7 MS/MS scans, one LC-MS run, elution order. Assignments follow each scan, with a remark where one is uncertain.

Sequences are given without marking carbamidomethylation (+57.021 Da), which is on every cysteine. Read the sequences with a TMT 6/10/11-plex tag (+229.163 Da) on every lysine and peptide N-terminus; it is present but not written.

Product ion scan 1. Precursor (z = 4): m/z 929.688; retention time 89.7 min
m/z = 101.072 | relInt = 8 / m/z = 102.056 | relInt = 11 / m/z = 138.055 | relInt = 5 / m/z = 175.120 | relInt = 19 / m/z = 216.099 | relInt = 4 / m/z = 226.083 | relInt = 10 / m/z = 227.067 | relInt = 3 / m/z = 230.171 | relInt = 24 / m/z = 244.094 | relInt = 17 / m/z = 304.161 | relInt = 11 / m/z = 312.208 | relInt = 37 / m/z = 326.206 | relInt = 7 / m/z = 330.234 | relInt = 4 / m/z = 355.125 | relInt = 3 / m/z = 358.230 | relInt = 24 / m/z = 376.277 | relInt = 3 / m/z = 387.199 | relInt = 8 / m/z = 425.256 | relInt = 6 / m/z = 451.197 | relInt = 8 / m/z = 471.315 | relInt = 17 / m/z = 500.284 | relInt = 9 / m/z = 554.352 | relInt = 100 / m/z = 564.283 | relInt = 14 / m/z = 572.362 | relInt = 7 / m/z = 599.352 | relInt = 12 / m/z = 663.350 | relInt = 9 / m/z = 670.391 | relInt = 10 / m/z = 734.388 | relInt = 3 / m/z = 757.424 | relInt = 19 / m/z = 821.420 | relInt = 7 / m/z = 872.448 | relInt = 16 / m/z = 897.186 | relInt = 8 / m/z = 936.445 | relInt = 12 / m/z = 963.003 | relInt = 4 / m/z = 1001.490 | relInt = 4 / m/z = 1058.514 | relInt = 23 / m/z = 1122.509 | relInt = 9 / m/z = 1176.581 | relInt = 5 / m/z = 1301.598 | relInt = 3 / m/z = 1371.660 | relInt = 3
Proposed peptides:
* QLT(+79.97)PPEGSSKSEQDQAENEGEDSAVLM(+15.99)ER 55%
* QLTPPEGSSKS(+79.97)EQDQAENEGEDSAVLM(+15.99)ER 10%
* QLTPPEGS(+79.97)SKSEQDQAENEGEDSAVLM(+15.99)ER 10%
* QLTPPEGSS(+79.97)KSEQDQAENEGEDSAVLM(+15.99)ER 10%
Positional isomers that this scan does not fully resolve.
Organism: Mus musculus | Precursor neutral mass: 3714.723 Da
Ions assigned (best match): y1 (175.120), y2 (304.161), y3 (451.197), y4 (564.283), y5 (663.350), y6 (734.388), y7 (821.420), y8 (936.445), y10 (1122.509), b1 (358.230), b2 (471.315), y3-CH4SO (387.199), y4-CH4SO (500.284), y5-CH4SO (599.352), y6-CH4SO (670.391), y7-CH4SO (757.424), y8-CH4SO (872.448), y9-CH4SO (1001.490), y10-CH4SO (1058.514), y12-CH4SO (1301.598), b3-H3PO4 (554.352), b14-H3PO4++ (963.003), a1 (330.234), QD-CO internal (216.099), QD internal (244.094), imm(Q) (101.072), imm(E) (102.056), tag ion (230.171)

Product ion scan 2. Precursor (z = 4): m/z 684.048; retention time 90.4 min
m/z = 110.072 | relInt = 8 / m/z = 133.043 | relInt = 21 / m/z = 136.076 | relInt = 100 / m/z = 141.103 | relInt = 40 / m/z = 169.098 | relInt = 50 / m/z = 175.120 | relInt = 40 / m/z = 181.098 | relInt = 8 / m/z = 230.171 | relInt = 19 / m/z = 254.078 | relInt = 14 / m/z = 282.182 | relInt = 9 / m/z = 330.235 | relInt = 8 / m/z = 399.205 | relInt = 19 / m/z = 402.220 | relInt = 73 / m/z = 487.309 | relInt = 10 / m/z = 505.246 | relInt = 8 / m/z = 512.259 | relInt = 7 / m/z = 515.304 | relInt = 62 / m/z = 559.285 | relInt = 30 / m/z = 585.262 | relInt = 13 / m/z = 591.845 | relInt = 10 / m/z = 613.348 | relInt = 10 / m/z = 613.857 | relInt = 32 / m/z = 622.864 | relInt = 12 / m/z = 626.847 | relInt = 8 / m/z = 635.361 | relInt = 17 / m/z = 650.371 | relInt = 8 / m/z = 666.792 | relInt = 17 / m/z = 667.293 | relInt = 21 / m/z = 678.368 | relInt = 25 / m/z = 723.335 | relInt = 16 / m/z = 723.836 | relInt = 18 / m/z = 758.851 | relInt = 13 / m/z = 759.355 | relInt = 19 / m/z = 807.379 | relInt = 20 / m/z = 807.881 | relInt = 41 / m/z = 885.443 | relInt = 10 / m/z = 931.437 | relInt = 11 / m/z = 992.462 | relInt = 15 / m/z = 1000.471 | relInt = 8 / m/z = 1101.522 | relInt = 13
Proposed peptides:
* GDIYCS(+79.97)DPALYCPDEREHAR 95%
Calculated mass: 2732.1563 Da | Matched intensity: 74% | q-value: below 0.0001 | Organism: Mus musculus | Precursor neutral mass: 2732.163 Da | Order taken from the database: G1-D2, C5-D7, P13-D14, E15-R16, E17-A19
Ions assigned: y1 (175.120), y4 (512.259), y6++ (399.205), y8++ (505.246), y9++ (585.262), y10++ (666.792), y11++ (723.335), y12++ (758.851), y13++ (807.379), b2 (402.220), b3 (515.304), b4 (678.368), y8-NH3 (992.462), a3 (487.309), a4 (650.371), PA-CO internal (141.103), PA internal (169.098), PAL internal (282.182), imm(H) (110.072), imm(C(cam)) (133.043), imm(Y) (136.076), tag ion (230.171), y10++ M+1 (667.293), y11++ M+1 (723.836), y12++ M+1 (759.355)

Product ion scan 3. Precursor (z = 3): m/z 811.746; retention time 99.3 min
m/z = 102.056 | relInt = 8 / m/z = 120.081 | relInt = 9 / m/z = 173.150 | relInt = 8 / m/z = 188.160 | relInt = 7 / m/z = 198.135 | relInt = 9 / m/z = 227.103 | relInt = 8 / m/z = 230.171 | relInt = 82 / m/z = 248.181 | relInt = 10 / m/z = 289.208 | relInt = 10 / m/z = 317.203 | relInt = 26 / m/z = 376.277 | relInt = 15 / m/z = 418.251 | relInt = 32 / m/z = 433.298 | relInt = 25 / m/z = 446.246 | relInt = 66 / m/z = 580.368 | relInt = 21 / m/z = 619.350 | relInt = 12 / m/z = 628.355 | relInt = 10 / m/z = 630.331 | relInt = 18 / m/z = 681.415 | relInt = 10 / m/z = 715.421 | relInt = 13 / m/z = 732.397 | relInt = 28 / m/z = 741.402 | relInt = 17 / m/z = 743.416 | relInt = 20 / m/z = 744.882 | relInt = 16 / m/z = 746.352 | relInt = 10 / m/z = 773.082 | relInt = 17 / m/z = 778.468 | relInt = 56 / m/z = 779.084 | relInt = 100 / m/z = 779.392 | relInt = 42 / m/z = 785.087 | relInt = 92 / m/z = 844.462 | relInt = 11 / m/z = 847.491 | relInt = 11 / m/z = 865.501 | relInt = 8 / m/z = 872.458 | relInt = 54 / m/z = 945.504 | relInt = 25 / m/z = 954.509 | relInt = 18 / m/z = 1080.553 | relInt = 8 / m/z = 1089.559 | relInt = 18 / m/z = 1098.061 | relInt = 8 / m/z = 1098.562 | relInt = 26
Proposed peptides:
* SEPSLEPESFRS(+79.97)PTFGK 95%
Calculated mass: 2432.2031 Da | Matched intensity: 76% | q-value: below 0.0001 | Organism: Mus musculus | Precursor neutral mass: 2432.216 Da | Order taken from the database: P3-S4, P7-E8, S9-R11
Ions assigned: y1 (376.277), y2 (433.298), y3 (580.368), y4 (681.415), y5 (778.468), b1 (317.203), b2 (446.246), b4 (630.331), b5 (743.416), b6 (872.458), b8 (1098.562), b11++ (744.882), y6-H3PO4 (847.491), y9-H3PO4++ (619.350), y11-H3PO4++ (732.397), y15-H3PO4++ (945.504), b8-H2O (1080.553), b12-H3PO4++ (779.392), a1 (289.208), a2 (418.251), a5 (715.421), a6 (844.462), p-H3PO4+++ (779.084), EP internal (227.103), imm(E) (102.056), imm(F) (120.081), tag ion (230.171)

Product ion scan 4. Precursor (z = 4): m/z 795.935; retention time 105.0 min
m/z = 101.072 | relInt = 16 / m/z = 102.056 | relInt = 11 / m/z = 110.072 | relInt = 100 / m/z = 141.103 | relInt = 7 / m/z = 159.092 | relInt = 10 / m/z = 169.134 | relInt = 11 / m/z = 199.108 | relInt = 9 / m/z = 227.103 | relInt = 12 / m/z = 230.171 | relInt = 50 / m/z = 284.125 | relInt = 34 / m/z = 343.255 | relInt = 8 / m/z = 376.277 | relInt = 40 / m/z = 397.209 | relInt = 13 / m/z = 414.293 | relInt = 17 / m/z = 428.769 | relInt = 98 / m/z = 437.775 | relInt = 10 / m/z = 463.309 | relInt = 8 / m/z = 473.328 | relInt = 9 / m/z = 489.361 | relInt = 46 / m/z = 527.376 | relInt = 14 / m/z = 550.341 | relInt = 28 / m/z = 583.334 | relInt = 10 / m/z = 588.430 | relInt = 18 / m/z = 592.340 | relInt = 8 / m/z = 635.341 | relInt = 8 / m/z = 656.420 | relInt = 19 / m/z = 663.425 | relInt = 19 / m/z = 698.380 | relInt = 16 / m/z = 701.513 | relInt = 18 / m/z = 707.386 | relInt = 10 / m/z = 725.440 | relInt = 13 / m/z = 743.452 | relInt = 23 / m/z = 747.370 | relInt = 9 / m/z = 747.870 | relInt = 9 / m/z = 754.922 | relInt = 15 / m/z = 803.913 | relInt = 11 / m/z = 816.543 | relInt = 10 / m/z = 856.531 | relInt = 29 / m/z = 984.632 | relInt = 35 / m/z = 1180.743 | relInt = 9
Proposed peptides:
* GEKT(+79.97)PPDTELHQEPVPADLVLK 95%
Calculated mass: 3179.7088 Da | Matched intensity: 73% | Organism: Mus musculus | Precursor neutral mass: 3179.711 Da | Order taken from the database: G1-E9, H11-E13, P14-V15, P16-A17
Ions assigned: y1 (376.277), y2 (489.361), y3 (588.430), y4 (701.513), y5 (816.543), y7 (984.632), y9 (1180.743), b9++ (747.370), b10++ (803.913), b4-H3PO4 (856.531), b4-H3PO4++ (428.769), b7-H3PO4++ (583.334), b9-H3PO4++ (698.380), b10-H3PO4++ (754.922), EP-CO internal (199.108), EP internal (227.103), PAD internal (284.125), PADL internal (397.209), imm(Q) (101.072), imm(E) (102.056), imm(H) (110.072), tag ion (230.171), b9++ M+1 (747.870)

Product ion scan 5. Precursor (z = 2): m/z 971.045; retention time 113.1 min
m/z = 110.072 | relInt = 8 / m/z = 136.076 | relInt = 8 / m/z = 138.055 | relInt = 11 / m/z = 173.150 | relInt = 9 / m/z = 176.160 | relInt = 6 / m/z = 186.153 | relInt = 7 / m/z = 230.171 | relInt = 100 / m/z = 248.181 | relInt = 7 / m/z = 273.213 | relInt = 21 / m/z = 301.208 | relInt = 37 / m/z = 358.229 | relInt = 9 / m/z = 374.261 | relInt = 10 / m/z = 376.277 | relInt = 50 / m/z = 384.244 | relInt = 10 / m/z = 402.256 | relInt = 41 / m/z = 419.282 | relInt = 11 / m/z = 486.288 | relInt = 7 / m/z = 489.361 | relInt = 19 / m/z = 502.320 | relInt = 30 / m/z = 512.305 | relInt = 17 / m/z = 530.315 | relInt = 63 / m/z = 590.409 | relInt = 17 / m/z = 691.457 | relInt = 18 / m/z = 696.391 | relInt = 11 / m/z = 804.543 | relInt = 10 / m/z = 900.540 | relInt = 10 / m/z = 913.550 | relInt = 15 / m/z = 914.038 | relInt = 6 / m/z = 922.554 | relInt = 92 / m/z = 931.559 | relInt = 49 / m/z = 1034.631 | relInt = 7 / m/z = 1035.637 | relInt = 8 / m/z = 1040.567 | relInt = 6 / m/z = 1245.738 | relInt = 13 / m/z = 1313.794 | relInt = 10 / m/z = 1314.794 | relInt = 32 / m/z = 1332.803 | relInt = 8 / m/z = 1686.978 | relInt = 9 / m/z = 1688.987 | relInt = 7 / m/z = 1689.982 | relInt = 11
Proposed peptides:
* ATQPS(+79.97)LTELTTLK 98%
Calculated mass: 1940.0637 Da | Matched intensity: 58% | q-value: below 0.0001 | Organism: Mus musculus | Precursor neutral mass: 1940.075 Da | Order taken from the database: P4-L6, T7-E8
Ions assigned: y1 (376.277), y2 (489.361), y3 (590.409), y4 (691.457), y5 (804.543), y7 (1034.631), b1 (301.208), b2 (402.256), b3 (530.315), y10-H3PO4 (1313.794), b2-H2O (384.244), b3-H2O (512.305), b5-H3PO4 (696.391), a1 (273.213), a2 (374.261), a3 (502.320), tag ion (230.171), y7 M+1 (1035.637)

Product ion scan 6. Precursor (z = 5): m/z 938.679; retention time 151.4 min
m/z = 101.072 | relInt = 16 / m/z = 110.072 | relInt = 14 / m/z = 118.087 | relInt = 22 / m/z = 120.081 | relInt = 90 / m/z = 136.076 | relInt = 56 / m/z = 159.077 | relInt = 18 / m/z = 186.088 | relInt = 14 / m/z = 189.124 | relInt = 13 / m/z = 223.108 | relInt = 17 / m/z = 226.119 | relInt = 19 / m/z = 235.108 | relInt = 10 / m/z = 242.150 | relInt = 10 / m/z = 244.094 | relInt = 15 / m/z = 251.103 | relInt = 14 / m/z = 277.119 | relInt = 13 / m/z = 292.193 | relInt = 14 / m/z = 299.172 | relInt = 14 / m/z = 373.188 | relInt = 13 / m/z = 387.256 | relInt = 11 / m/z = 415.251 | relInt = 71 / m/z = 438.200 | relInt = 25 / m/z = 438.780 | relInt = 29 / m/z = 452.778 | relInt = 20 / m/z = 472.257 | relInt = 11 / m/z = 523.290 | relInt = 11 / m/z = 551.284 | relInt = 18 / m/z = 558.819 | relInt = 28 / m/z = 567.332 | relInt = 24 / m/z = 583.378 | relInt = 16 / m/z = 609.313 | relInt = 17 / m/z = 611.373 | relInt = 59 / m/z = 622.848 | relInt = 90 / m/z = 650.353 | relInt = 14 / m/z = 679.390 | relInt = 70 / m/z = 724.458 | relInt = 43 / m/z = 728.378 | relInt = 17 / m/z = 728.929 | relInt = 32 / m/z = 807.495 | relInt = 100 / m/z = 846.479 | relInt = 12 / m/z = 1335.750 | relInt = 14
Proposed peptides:
* GQPVLT(+79.97)PPDQLVIANIDQSDFEGFSYVNPQFVHPILQSAV 60%
Precursor neutral mass: 4688.359 Da
Ions assigned: y1 (118.087), y2 (189.124), y12 (1335.750), b2 (415.251), b4 (611.373), b5 (724.458), y8-H2O (846.479), b6-H3PO4 (807.495), a2 (387.256), a4 (583.378), SA internal (159.077), AN internal (186.088), SY-CO internal (223.108), QP internal (226.119), FS internal (235.108), QL internal (242.150), DQ internal (244.094), SY internal (251.103), FE internal (277.119), IAN internal (299.172), PQF internal (373.188), PPDQ internal (438.200), PQFV internal (472.257), PPDQL internal (551.284), PQFVH internal (609.313), PPDQLV internal (650.353), imm(Q) (101.072), imm(H) (110.072), imm(F) (120.081), imm(Y) (136.076)

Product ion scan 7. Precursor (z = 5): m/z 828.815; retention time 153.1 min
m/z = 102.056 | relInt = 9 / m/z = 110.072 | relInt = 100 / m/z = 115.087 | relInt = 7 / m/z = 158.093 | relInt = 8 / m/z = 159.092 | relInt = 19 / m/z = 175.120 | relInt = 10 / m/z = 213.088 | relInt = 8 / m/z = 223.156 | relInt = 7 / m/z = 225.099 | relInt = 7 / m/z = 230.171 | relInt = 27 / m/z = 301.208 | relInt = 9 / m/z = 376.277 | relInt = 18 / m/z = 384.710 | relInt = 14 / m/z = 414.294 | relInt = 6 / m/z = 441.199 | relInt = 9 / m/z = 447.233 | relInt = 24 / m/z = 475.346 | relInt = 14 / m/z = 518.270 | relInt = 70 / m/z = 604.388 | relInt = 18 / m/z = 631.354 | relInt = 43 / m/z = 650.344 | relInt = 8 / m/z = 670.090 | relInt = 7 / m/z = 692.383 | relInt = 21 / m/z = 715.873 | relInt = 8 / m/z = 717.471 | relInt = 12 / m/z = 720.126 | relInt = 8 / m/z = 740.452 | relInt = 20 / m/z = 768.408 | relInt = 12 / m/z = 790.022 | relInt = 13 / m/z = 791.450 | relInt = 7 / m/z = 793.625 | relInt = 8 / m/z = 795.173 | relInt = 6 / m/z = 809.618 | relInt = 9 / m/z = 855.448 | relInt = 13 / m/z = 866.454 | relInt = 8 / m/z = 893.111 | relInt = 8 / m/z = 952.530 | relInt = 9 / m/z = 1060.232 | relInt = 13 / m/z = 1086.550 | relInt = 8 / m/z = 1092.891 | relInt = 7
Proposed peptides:
* ALYDVAEAEERFPAAARPRS(+79.97)PS(+79.97)PISTLSHLAGSAGR 30%
* ALYDVAEAEERFPAAARPRS(+79.97)PSPIS(+79.97)TLSHLAGSAGR 20%
* ALYDVAEAEERFPAAARPRSPS(+79.97)PIS(+79.97)TLSHLAGSAGR 15%
* ALYDVAEAEERFPAAARPRS(+79.97)PSPIST(+79.97)LSHLAGSAGR 10%
Positional isomers that this scan does not fully resolve.
Precursor neutral mass: 4139.039 Da
Ions assigned (best match): y1 (175.120), y5 (447.233), y6 (518.270), y7 (631.354), y8 (768.408), y8++ (384.710), y9 (855.448), b1 (301.208), b2 (414.294), b4 (692.383), b5 (791.450), y1-NH3 (158.093), SH internal (225.099), imm(E) (102.056), imm(H) (110.072), tag ion (230.171)

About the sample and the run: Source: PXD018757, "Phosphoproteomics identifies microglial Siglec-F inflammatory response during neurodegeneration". The sample under study is from Mus musculus. Phosphoproteomics of mouse models of neurodegeneration (CK-p25, 5XFAD, Tau P301S) in hippocampus and cortex, compared with wild-type or control mice. TMT-multiplexed peptides were enriched for phosphotyrosine, MAPK/CDK substrate motifs or global phosphopeptides. The sample was digested using trypsin. Fragmentation used: HCD.